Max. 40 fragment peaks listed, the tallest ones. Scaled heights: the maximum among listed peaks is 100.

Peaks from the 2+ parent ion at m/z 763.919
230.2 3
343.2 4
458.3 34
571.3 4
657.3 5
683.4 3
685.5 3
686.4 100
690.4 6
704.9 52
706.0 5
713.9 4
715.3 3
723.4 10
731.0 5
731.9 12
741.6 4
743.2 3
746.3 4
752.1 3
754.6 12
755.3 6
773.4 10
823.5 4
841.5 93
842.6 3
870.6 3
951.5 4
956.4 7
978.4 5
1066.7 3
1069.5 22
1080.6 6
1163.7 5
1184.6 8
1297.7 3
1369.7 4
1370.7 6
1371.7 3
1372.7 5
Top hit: [TMT6plex]-LFATYMLDPAR
Estimated confidence: 90%
Also possible: none found
Theoretical neutral mass: 1525.8166 Da
Explained intensity: 16%
Bonds covered: 2 of 10
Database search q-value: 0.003
Protein match: Retinal guanylyl cyclase 1 (GUCY2D, Q02846)
Protein positions: 414-424
Measured neutral mass: 1525.823 Da
Fragment annotation: 458.3 is y4+, 1069.5 is b7+, 754.6 is precursor-H2O++, 956.4 is b6+, 571.3 is y5+

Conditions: The material is from Homo sapiens. The enzyme used for digestion was trypsin. Fragment spectra were generated by CID and measured on Orbitrap Fusion Lumos. MS2 resolution: low (0.5 m/z tolerance).